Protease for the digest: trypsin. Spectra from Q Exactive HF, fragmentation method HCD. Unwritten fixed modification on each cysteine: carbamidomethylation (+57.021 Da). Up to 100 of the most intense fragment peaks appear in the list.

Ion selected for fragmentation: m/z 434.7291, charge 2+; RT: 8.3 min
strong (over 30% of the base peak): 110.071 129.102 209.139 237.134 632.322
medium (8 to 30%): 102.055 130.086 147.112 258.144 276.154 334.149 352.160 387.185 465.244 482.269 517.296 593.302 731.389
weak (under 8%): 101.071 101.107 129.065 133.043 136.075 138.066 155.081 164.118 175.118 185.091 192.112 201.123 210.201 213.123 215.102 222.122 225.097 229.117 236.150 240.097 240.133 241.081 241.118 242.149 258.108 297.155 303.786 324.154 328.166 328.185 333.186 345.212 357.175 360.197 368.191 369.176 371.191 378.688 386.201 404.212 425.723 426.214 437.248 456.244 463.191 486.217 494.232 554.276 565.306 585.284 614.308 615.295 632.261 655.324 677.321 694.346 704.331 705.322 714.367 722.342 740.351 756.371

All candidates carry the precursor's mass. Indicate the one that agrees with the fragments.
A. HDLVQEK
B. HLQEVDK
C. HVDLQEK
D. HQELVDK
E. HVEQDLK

HVDLQEK, choice C. Matched b and y ions by option: 8 for A, 3 for B, 12 for C, 3 for D and 6 for E.

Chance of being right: 99%
Annotated peaks: 101.071 [Q immonium] | 101.107 [K immonium] | 102.055 [E immonium] | 110.071 [H immonium] | 129.102 [y1-H2O] | 130.086 [y1-NH3] | 147.112 [y1] | 201.123 [internal DL-CO] | 209.139 [a2] | 215.102 [internal VD] | 229.117 [internal DL] | 237.134 [b2] | 240.097 [internal QE-H2O] | 242.149 [internal LQ] | 258.108 [internal QE] | 258.144 [y2-H2O] | 276.154 [y2] | 297.155 [b5²⁺] | 328.185 [internal VDL] | 334.149 [b3-H2O] | 352.160 [b3] | 357.175 [internal DLQ] | 371.191 [internal LQE] | 386.201 [y3-H2O] | 387.185 [y3-NH3] | 404.212 [y3] | 425.723 [prec-H2O²⁺] | 426.214 [prec-NH3²⁺] | 437.248 [a4] | 456.244 [internal VDLQ] | 465.244 [b4] | 486.217 [internal DLQE] | 517.296 [y4] | 565.306 [a5] | 593.302 [b5] | 614.308 [y5-H2O] | 615.295 [y5-NH3] | 632.322 [y5] | 694.346 [a6] | 704.331 [b6-H2O] | 705.322 [b6-NH3] | 714.367 [y6-NH3] | 722.342 [b6] | 731.389 [y6]